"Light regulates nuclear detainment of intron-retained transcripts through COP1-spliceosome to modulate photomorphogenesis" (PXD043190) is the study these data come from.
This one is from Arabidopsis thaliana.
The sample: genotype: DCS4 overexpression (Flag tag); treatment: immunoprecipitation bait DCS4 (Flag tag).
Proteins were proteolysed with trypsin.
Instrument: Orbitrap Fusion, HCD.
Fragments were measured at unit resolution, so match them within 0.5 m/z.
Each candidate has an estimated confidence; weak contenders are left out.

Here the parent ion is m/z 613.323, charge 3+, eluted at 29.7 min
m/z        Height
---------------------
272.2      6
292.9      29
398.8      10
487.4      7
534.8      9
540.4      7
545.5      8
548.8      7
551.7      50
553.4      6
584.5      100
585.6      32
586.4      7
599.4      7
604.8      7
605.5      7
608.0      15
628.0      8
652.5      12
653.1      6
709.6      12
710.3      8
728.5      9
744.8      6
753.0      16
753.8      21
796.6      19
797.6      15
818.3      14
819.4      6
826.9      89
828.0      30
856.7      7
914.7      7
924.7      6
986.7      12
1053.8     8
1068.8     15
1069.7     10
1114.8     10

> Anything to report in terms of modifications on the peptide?
Nope.

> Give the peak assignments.
272.2 -> y2 +PR | 487.4 -> y4 +SK | 584.5 -> y5 +P | 292.9 -> y5++ | 796.6 -> y7 +PD | 398.8 -> y7++ | 924.7 -> y8 +K | 1053.8 -> y9 +E | 652.5 -> y11++ +HL | 709.6 -> y12++ +N | 753.0 -> y13++ +S | 551.7 -> y14+++ +F | 914.7 -> b8 | 628.0 -> b11++ +KPD | 585.6 -> y5 iso1

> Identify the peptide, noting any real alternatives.
#1 SVFSNHLEKPDPSKPR	99%

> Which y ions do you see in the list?
y2, y4, y5, y7, y8, y9, y11, y12, y13 and y14.

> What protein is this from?
Beta-glucosidase 23 (BGLU23, Q9SR37), residues 348 to 363; it is shared, with other genes numbering 2.